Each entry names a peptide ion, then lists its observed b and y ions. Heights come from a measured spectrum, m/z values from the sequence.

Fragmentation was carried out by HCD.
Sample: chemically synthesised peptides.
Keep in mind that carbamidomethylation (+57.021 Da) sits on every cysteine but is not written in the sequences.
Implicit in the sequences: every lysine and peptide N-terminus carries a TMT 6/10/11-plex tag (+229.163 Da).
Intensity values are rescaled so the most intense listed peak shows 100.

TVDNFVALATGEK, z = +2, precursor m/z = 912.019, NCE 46
331.218	63	b1
376.276	33	y1
430.286	22	b2
505.318	7	y2
545.313	100	b3
562.340	21	y3
659.356	69	b4
663.387	15	y4
734.425	13	y5
806.425	51	b5
847.509	4	y6
905.493	25	b6
918.546	6	y7
976.530	16	b7
1017.614	1	y8
1089.614	3	b8

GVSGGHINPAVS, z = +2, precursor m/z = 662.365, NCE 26
205.118	2	y2
362.701	13	b6++
373.208	22	y4
419.243	8	b7++
476.264	75	b8++
487.251	7	y5
524.790	22	b9++
560.309	100	b10++
587.335	6	b5
609.843	76	b11++
724.394	15	b6
837.478	25	b7
951.521	43	b8

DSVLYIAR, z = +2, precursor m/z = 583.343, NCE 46
175.119	80	y1
246.156	12	y2
345.197	24	b1
359.240	6	y3
432.229	55	b2
522.303	8	y4
531.298	100	b3
635.388	7	y5
644.382	98	b4
734.456	3	y6
807.445	18	b5
821.488	26	y7
920.529	1	b6

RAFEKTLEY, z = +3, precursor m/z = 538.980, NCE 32
182.081	59	y1
193.639	15	b1++
229.158	7	b2++
311.124	11	y2
367.213	26	b4++
386.271	7	b1
545.842	30	b5++
596.366	59	b6++
652.908	70	b7++
717.429	100	b8++
733.419	22	b4
882.513	22	y5
1011.556	11	y6
1158.624	11	y7
1229.661	11	y8

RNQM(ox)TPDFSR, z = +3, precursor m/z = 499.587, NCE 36
175.119	31	y1
193.639	7	b1++
250.661	14	b2++
262.151	3	y2
311.153	17	y5++
314.690	10	b3++
409.219	72	y3
438.732	3	b5++
500.314	10	b2
524.246	14	y4
544.771	34	b7++
618.306	3	b8++
621.299	100	y5
722.347	17	y6

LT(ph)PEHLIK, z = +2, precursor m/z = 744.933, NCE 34
343.254	26	b1
370.255	5	y4++
376.276	43	y1
483.303	4	y6++
489.360	30	y2
524.268	23	b2
557.299	5	b7++
602.444	19	y3
739.503	24	y4
750.364	3	b4
868.545	2	y5
887.423	3	b5
965.598	100	y6
1000.507	3	b6
1113.591	2	b7